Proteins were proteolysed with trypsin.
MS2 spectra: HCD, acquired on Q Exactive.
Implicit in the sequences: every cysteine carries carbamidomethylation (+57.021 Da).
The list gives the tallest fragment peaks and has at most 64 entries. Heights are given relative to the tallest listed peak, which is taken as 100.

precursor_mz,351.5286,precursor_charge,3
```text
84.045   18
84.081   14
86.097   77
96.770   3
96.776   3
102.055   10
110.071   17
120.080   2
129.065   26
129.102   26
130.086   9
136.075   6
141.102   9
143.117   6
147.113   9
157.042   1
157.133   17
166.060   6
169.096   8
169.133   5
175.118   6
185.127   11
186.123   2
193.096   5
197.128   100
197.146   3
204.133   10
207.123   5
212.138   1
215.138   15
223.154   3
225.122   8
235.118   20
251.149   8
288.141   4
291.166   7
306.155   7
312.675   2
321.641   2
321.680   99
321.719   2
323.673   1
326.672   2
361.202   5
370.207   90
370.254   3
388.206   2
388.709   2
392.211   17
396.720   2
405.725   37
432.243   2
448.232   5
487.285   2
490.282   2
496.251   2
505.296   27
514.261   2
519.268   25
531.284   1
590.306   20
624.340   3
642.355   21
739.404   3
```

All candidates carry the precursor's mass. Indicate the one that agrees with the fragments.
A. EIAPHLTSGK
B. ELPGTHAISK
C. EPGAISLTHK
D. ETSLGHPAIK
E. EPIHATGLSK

A
Match counts for b and y ions: 10 for A, 2 for B, 1 for C, 1 for D and 2 for E.

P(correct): 0.99
Fragment annotation:
- 321.680: y6^2
- 370.207: y7^2
- 86.097: immonium L/I
- 405.725: y8^2
- 505.296: y5
- 129.102: y1-H2O
- 642.355: y6
- 235.118: PH internal
- 84.045: immonium E-H2O
- 110.071: immonium H
- 392.211: y4
- 157.133: IA-CO internal
- 215.138: a2
- 84.081: immonium K-NH3
- 185.127: IA internal
- 204.133: y2
- 102.055: a1
- 141.102: AP-CO internal
- 130.086: y1-NH3
- 147.113: y1
- 251.149: HL internal
- 225.122: b2-H2O
- 169.096: AP internal
- 291.166: y3
- 306.155: APH internal
- 207.123: PH-CO internal
- 361.202: y7-H2O^2
- 739.404: y7
- 223.154: HL-CO internal
- 624.340: y6-H2O
- 487.285: y5-H2O
- 396.720: y8-H2O^2
- 312.675: y6-H2O^2
- 186.123: y2-H2O